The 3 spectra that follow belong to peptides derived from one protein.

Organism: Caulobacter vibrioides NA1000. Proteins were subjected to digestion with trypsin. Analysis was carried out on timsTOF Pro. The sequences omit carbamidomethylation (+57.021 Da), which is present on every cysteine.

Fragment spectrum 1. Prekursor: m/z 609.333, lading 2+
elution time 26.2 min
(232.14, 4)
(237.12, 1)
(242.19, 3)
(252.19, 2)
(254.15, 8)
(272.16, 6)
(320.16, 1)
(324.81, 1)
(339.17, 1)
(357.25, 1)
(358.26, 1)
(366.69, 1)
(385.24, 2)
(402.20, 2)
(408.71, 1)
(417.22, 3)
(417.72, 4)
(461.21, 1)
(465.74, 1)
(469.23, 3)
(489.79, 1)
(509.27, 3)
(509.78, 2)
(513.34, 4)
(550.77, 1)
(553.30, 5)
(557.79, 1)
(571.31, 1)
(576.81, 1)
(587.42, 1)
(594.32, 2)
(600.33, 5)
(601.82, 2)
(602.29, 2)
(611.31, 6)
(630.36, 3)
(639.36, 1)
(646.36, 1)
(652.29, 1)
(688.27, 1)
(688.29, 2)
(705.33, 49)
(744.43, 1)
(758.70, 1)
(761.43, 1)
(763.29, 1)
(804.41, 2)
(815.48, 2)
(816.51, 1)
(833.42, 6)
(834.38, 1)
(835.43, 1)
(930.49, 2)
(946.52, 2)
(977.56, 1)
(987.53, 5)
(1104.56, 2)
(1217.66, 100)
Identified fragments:
ion	m/z
y2	232.14
y4	461.21
y6	705.33
y7	833.42
y7^2+	417.22
y8	946.52
b3	272.16
b4	385.24
b5	513.34
y7-NH3^2+	408.71
b3-H2O	254.15
a4	357.25
p-H2O^2+	600.33
p	1217.66
Proposed sequence: LSALKPFNDGR
Probability correct: 99%

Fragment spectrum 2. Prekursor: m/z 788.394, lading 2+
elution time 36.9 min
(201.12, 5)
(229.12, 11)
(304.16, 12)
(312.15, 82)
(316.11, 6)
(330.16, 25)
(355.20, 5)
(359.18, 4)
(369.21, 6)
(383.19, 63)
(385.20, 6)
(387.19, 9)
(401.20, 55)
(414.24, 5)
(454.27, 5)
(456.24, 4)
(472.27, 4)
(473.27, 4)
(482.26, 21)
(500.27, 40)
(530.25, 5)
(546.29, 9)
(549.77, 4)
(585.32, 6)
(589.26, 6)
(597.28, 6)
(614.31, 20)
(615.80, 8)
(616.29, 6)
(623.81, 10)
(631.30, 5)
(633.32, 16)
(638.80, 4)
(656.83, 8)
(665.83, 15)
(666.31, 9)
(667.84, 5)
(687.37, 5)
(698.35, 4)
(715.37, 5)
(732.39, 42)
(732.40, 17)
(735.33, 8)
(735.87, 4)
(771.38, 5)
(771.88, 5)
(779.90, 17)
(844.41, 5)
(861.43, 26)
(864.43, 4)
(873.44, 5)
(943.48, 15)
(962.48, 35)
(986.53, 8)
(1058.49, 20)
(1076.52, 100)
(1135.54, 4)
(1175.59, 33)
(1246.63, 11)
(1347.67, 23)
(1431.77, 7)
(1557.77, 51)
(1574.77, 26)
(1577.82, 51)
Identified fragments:
ion	m/z
y2	304.16
y4	546.29
y5	633.32
y6	732.39
y7	861.43
y8	962.48
y9	1076.52
y10	1175.59
y11	1246.63
y11^2+	623.81
y12	1347.67
b2	229.12
b3	330.16
b4	401.20
b5	500.27
b6	614.31
b8	844.41
b9	943.48
y5-NH3	616.29
y9-H2O	1058.49
y9-NH3^2+	530.25
y12-NH3^2+	665.83
b3-H2O	312.15
b4-H2O	383.19
b5-H2O	482.26
b6-NH3	597.28
b7-NH3	698.35
a2	201.12
a5	472.27
Proposed sequence: DLTAVNTEVSEIER
Probability correct: 99%

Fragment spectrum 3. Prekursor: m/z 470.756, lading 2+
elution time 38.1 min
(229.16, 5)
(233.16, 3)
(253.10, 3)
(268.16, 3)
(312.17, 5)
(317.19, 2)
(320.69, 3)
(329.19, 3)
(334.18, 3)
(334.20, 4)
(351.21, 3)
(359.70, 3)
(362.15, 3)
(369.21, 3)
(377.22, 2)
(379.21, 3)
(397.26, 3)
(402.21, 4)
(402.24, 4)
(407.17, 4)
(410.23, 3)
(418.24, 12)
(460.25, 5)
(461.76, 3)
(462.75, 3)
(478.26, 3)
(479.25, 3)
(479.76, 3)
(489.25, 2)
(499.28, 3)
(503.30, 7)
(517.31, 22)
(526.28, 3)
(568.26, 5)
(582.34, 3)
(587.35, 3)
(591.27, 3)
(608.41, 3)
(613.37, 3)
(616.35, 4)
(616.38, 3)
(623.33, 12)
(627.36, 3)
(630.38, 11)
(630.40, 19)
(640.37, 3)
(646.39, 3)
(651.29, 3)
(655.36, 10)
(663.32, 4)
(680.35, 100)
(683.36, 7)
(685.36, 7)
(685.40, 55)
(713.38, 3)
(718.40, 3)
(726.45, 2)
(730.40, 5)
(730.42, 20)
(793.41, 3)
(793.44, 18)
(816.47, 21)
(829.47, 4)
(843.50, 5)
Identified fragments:
ion	m/z
y4	623.33
y4^2+	312.17
y5	680.35
y6	793.44
y5-NH3	663.32
a2	233.16
GYW internal	407.17
Proposed sequence: FIGYWVR
Probability correct: 85%

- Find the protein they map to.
  Methyl-accepting chemotaxis protein (CCNA_02935, A0A0H3CDH1).

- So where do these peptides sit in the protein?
  FIGYWVR (140-146), LSALKPFNDGR (226-236), DLTAVNTEVSEIER (680-693).

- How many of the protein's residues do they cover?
  32 of 737 amino acid residues (4%).